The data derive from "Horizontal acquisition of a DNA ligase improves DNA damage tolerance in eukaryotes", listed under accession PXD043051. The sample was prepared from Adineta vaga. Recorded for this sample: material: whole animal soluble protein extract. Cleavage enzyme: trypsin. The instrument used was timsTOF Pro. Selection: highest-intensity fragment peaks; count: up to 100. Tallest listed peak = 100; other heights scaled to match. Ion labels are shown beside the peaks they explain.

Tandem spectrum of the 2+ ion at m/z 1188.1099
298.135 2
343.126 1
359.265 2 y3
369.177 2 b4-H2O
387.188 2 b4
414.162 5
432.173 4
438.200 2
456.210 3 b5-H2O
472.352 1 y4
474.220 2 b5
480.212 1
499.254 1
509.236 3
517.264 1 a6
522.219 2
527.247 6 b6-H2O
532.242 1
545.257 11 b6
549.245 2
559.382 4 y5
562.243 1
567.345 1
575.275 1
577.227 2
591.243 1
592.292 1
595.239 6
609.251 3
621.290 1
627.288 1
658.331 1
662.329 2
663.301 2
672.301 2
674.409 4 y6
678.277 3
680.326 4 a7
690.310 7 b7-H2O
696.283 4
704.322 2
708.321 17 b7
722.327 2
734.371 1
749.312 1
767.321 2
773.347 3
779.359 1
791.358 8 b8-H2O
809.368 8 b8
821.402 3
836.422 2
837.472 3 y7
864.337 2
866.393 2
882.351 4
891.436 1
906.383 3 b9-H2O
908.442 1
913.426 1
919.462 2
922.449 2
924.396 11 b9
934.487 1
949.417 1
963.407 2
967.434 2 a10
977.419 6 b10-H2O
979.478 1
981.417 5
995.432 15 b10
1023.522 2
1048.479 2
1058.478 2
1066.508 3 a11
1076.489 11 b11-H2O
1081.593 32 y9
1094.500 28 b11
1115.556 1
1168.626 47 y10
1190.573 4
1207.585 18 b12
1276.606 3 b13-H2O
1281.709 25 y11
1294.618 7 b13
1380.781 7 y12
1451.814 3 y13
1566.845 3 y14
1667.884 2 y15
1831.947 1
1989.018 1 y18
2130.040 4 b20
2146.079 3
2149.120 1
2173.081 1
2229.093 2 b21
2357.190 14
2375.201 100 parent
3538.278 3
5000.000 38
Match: IDSASAYTDAVISPFYDSLLVK
Reliability: 0.99
Mods: none
Chemical formula: C109H167N23O36
Calculated monoisotopic mass: 2374.1944 Da
Backbone bonds with an ion: 17 of 21
Measured neutral mass: 2374.205 Da
Order not shown by the fragments: I1-A4, P14-F15